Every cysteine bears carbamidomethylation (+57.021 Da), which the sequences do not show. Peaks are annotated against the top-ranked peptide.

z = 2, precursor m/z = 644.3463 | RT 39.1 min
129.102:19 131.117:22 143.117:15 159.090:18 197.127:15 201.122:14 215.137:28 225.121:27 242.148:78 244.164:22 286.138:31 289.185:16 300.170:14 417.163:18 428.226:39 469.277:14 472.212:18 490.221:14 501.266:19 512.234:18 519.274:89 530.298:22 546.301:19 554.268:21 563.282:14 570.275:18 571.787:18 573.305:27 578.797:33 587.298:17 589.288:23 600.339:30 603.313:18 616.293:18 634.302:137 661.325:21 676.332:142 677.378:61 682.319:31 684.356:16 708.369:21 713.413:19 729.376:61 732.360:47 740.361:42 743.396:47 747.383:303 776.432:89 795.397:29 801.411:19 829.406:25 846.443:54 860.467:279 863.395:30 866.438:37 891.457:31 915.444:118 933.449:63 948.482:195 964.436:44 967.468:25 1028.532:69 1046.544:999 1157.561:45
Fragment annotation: 289.185 = y3 +AAK, 519.274 = y5 +TE, 634.302 = y6 +D, 747.383 = y7 +L, 860.467 = y8 +L, 1046.544 = y9 +W, 242.148 = b2 +LQ, 428.226 = b3 +W, 129.102 = y1-H2O, 201.122 = y2-NH3, 501.266 = y5-H2O, 616.293 = y6-H2O, 729.376 = y7-H2O, 1028.532 = y9-H2O, 578.797 = y10-H2O^2, 225.121 = b2-NH3, 300.170 = internal WL, 159.090 = imm(W)
Peptide: LQWLLDTEAAK
Confidence in the match: near certain
Mods: none; Molecular formula: C59H94N14O18; Measured neutral mass: 1286.678 Da

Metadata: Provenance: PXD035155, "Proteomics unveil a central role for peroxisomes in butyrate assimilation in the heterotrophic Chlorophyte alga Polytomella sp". The biological material was derived from Polytomella sp. SAG 198.80. Conditions of this sample: strain: SAG 198.80; material: cells; medium: HAP medium with acetate (1 gC/L); time: exponential growth phase. enzyme=trypsin. Instrument for these spectra: Q Exactive HF.